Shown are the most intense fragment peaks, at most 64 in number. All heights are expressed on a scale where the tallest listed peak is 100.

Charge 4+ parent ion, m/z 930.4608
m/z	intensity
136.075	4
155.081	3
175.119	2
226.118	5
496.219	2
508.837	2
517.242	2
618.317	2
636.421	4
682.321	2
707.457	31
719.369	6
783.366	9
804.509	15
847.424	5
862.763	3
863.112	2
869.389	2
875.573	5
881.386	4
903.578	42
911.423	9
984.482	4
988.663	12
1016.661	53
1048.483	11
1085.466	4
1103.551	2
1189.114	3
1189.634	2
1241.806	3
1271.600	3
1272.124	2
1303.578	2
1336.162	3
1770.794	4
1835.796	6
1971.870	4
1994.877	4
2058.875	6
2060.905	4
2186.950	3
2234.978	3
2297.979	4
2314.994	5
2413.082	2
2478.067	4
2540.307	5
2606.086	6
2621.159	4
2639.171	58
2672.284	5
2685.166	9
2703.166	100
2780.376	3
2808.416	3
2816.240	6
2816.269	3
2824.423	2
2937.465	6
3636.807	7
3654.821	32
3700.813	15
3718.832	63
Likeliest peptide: RPGIIVAPVLPGAYQQSHSQGYGYMHQTSVSSM(ox)R [very high, 99%]
Formula: C162H252N48O49S2; Theoretical neutral mass: 3717.8144 Da; Cleavages seen: 19 of 33; Protein: Isoform 2 of Nebulette (NEBL, O76041-2); Species: Homo sapiens; Residues the ladder does not order: R1-V6, G12-A13, H18-G23, S29-V30, S31-M33
Peak annotations: y24 (2703.166), p (3718.832), y24-CH4SO (2639.171), b10 (1016.661), b9 (903.578), b7 (707.457), b8 (804.509), a10 (988.663), y9 (1048.483), y8 (911.423), y24-H2O (2685.166), y7 (783.366), y18 (2058.875), y7-CH4SO (719.369), y25 (2816.240), y23 (2606.086), y20 (2314.994), b24 (2540.307), y8-CH4SO (847.424), internal PGA (226.118), y20-NH3 (2297.979), imm. Y (136.075), y9-CH4SO (984.482), y19-NH3²⁺ (1085.466), y18-CH4SO (1994.877), y16-CH4SO (1770.794), y21 (2478.067), b6 (636.421), y17 (1971.870), y19 (2186.950), b23²⁺ (1189.114), b26 (2808.416), b25²⁺ (1336.162), internal PG (155.081), b10²⁺ (508.837), y6 (682.321), y4 (496.219), y1 (175.119), y23²⁺ (1303.578), y23³⁺ (869.389), y6-CH4SO (618.317), internal PGAYQ (517.242)

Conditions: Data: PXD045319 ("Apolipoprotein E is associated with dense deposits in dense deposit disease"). Organism: Homo sapiens. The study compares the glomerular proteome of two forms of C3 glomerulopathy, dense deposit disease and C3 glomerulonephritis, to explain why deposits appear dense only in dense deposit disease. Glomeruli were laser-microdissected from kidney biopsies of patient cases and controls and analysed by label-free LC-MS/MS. FFPE kidney sections; glomeruli laser-microdissected, heat-extracted in Tris/zwittergent, reduced (TCEP), alkylated, trypsin/LysC digested; nanoLC C18 80-min gradient, DDA on Orbitrap Exploris 480 or Q Exactive HF. Experimental condition: material: laser-microdissected glomeruli (FFPE kidney biopsy). Digested with trypsin.